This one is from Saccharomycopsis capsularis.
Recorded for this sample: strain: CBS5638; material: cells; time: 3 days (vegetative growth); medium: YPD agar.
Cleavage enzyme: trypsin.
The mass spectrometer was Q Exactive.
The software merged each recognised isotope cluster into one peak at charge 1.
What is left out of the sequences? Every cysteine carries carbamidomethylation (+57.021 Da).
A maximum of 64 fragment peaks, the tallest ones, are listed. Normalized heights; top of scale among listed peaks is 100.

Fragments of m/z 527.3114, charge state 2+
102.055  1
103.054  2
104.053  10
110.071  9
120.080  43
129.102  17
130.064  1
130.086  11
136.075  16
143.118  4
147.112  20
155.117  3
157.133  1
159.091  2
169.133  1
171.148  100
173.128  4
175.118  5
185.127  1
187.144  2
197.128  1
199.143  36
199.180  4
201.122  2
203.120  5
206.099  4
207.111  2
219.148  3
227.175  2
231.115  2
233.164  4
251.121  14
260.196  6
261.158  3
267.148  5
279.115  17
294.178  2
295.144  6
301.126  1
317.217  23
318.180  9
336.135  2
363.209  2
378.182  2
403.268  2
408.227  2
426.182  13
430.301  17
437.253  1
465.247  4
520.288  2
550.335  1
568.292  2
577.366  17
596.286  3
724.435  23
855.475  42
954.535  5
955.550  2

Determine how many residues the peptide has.
The peptide is 9 residues long.

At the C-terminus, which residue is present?
Lysine, written K.

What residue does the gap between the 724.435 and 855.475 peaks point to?
The gap comes to 131.040. The residue that fits is methionine (M), residue mass 131.040.

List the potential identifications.
VVMFFLGLK
How sure: very high

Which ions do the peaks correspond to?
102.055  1 unknown
103.054  2 unknown
104.053  10 imm M
110.071  9 unknown
120.080  43 imm F
129.102  17 y1-H2O
130.064  1 unknown
130.086  11 y1-NH3
136.075  16 unknown
143.118  4 unknown
147.112  20 y1
155.117  3 unknown
157.133  1 unknown
159.091  2 unknown
169.133  1 unknown
171.148  100 a2
173.128  4 unknown
175.118  5 unknown
185.127  1 unknown
187.144  2 unknown
197.128  1 unknown
199.143  36 b2
199.180  4 unknown
201.122  2 unknown
203.120  5 int(VM-CO)
206.099  4 unknown
207.111  2 unknown
219.148  3 unknown
227.175  2 unknown
231.115  2 int(VM)
233.164  4 int(FL-CO)
251.121  14 int(MF-CO)
260.196  6 y2
261.158  3 int(FL)
267.148  5 int(FF-CO)
279.115  17 int(MF)
294.178  2 unknown
295.144  6 int(FF)
301.126  1 unknown
317.217  23 y3
318.180  9 int(FLG)
336.135  2 unknown
363.209  2 unknown
378.182  2 int(VMF)
403.268  2 unknown
408.227  2 int(FFL)
426.182  13 int(MFF)
430.301  17 y4
437.253  1 unknown
465.247  4 int(FFLG)
520.288  2 unknown
550.335  1 unknown
568.292  2 unknown
577.366  17 y5
596.286  3 unknown
724.435  23 y6
855.475  42 y7
954.535  5 y8
955.550  2 unknown

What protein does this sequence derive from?
aspartate--tRNA ligase (DASC09_031610, A0AAV5QMP2, Saccharomycopsis crataegensis), residues 525 to 533.